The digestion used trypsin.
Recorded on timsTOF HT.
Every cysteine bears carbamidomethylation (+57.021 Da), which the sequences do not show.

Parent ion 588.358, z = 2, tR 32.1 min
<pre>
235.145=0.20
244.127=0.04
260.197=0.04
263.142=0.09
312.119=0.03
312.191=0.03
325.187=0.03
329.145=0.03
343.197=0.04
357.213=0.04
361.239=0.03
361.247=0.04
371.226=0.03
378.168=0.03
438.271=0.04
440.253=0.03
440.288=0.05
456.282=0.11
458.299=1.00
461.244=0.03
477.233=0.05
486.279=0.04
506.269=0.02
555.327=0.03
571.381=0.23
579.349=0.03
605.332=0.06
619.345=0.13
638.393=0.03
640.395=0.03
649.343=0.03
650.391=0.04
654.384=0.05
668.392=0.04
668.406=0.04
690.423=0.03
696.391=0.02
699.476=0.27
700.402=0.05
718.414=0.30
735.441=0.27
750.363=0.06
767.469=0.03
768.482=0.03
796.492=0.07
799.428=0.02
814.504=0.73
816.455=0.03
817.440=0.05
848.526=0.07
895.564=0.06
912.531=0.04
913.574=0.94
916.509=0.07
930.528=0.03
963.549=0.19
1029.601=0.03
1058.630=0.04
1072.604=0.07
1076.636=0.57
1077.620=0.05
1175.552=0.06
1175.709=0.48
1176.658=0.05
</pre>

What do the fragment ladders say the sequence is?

The 2+ precursor ion, m/z 588.358, has neutral mass 1174.701 Da.

y ladder (C-terminus first), start = water + proton (19.018):
y2 260.197: +241.179 = a gap, perhaps K + L/I
y3 361.247: +101.050 = T
y4 458.299: +97.052 = P
y5 571.381: +113.082 = L/I
y6 699.476: +128.095 = K
y7 814.504: +115.028 = D
y8 913.574: +99.070 = V
y9 1076.636: +163.062 = Y
MH+ exceeds the last y ion by 99.07, corresponding to V

Beginning at a proton (1.007), read the b ions from the N-terminus:
b2 263.142: +262.135 = a gap, perhaps V + Y
b4 477.233: +214.091 = a gap, perhaps D + V
b5 605.332: +128.099 = K
b6 718.414: +113.082 = L/I
b8 916.509: +198.095 = a gap, perhaps P + T
b9 1029.601: +113.092 = L/I
Difference between MH+ less water and the last b ion: 128.10 = K

Peptide matched to the spectrum: VYVDKIPTLK, computed mass 1174.696 Da. Note that the steps do not separate L from I.

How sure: confident
Explained peaks:
| m/z | ion |
|---|---|
| 260.20 | y2 |
| 361.25 | y3 |
| 458.30 | y4 |
| 571.38 | y5 |
| 699.48 | y6 |
| 814.50 | y7 |
| 913.57 | y8 |
| 1076.64 | y9 |
| 263.14 | b2 |
| 477.23 | b4 |
| 605.33 | b5 |
| 718.41 | b6 |
| 916.51 | b8 |
| 1029.60 | b9 |
| 440.29 | y4-H2O |
| 796.49 | y7-H2O |
| 895.56 | y8-H2O |
| 1058.63 | y9-H2O |
| 700.40 | b6-H2O |
| 235.15 | a2 |
| 690.42 | a6 |
| 579.35 | p-H2O 2+ |
| 1175.71 | p |
| 312.19 | int IPT |
| 343.20 | int VDK |
| 357.21 | int DKI |
| 378.17 | int YVD |
| 456.28 | int VDKI |
Probable second peptide in the scan: NVDLPSYLKK (2+, m/z 588.84): b3 329.15, y6 735.44, y7 848.53, y8 963.55